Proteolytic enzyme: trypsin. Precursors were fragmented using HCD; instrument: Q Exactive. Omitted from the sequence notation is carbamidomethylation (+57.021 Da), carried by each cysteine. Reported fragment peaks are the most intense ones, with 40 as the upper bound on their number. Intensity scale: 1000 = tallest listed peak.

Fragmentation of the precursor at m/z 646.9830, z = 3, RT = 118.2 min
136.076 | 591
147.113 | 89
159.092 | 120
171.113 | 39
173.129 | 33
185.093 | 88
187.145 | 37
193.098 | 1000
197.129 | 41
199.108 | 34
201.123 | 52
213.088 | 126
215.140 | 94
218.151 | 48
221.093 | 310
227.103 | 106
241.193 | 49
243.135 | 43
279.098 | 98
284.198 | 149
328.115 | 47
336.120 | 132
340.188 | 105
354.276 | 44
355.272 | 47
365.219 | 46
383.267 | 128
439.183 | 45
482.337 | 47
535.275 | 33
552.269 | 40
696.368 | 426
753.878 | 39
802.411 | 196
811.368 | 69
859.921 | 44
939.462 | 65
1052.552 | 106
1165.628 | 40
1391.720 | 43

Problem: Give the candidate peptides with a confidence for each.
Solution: GYDPDPEILKDAMEFAK - 0.99

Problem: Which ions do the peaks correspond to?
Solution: 147.113 y1; 218.151 y2; 365.219 y3; 811.368 y7; 939.462 y8; 1052.552 y9; 1165.628 y10; 1391.720 y12; 696.368 y12 2+; 753.878 y13 2+; 802.411 y14 2+; 535.275 y14 3+; 859.921 y15 2+; 221.093 b2; 336.120 b3; 201.123 y2-NH3; 193.098 a2; 185.093 internal DP-CO; 199.108 internal PE-CO; 213.088 internal DP; 215.140 internal EI-CO; 227.103 internal PE; 243.135 internal EI; 279.098 internal YD; 328.115 internal DPD; 340.188 internal PEI; 355.272 internal ILK; 439.183 internal PDPE; 552.269 internal PDPEI; 136.076 Imm-Y